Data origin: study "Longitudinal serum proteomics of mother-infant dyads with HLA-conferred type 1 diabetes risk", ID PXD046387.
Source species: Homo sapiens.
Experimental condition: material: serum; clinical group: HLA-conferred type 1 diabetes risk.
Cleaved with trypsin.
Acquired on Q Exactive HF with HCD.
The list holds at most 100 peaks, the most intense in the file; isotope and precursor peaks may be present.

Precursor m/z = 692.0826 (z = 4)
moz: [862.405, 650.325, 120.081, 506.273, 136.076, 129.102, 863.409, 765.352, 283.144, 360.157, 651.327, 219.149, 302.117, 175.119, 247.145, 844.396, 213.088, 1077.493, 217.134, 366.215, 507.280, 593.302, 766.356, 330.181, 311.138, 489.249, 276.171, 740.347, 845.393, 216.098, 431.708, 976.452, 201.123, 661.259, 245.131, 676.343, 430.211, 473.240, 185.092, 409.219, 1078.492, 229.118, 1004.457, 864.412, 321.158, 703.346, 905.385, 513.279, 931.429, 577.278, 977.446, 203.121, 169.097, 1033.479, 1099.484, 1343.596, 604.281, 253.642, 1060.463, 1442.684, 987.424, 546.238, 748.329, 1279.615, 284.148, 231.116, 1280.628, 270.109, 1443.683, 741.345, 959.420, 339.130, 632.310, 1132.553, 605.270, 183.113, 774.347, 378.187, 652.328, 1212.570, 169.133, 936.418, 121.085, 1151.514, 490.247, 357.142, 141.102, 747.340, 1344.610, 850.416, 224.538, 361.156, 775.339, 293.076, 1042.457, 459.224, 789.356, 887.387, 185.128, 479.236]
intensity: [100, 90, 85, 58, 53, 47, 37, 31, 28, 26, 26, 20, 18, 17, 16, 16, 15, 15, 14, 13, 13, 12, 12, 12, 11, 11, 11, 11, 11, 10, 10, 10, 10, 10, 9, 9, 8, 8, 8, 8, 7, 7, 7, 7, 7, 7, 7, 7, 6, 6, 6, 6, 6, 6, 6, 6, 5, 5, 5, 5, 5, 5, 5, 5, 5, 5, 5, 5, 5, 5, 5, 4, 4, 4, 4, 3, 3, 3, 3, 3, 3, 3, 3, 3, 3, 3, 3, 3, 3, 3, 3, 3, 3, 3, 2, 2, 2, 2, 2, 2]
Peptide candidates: {"YFKPGM[Oxidation]PFDLMVFVTNPDGSPAYR": "98%"}
Modified residues: oxidation on M6
Calculated mass: 2764.3029 Da
Error: -0.6 ppm
Share of listed intensity explained: 83%
Cleavages seen: 15 of 23
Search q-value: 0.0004
Protein: Complement C3 (C3, P01024)
Protein positions: 363-386
Organism: Homo sapiens
Annotation: 120.081 imm. F, 121.085 imm. F isotope, 136.076 imm. Y, 141.102 int(PA-CO), 169.097 int(PA), 175.119 y1, 183.113 int(VT-H2O), 185.092 int(SP), 201.123 int(VT), 203.121 int(MV-CO), 213.088 int(PD), 216.098 int(TN), 219.149 int(VF-CO), 229.118 int(DL), 231.116 int(MV), 245.131 int(LM), 247.145 int(VF), 253.642 y4++, 270.109 int(PDG), 276.171 int(FK), 283.144 a2, 284.148 a2 isotope, 302.117 int(PGM[Oxidation]), 311.138 b2, 321.158 y2-NH3, 357.142 int(PDGS), 360.157 int(PFD), 378.187 int(MVF), 409.219 y3, 430.211 int(KPGM[Oxidation]), 431.708 y8++, 459.224 int(DLMV), 473.240 int(PFDL), 489.249 y4-NH3, 506.273 y4, 507.280 y4 isotope, 546.238 int(PGM[Oxidation]PF), 593.302 b5, 604.281 int(PFDLM), 632.310 y6-H2O, 650.325 y6, 651.327 y6 isotope, 652.328 y6 2nd isotope, 676.343 b6-CH4SO, 703.346 y13-NH3++, 740.347 b6, 741.345 b6 isotope, 747.340 y7-H2O, 748.329 y7-NH3, 765.352 y7, 766.356 y7 isotope, 844.396 y8-H2O, 845.393 y8-H2O isotope, 862.405 y8, 863.409 y8 isotope, 864.412 y8 2nd isotope, 959.420 y9-NH3, 976.452 y9, 1060.463 y10-NH3, 1077.493 y10, 1078.492 y10 isotope, 1099.484 b9, 1212.570 b10, 1279.615 b11-CH4SO, 1280.628 b11-CH4SO isotope, 1343.596 b11, 1344.610 b11 isotope, 1442.684 b12, 1443.683 b12 isotope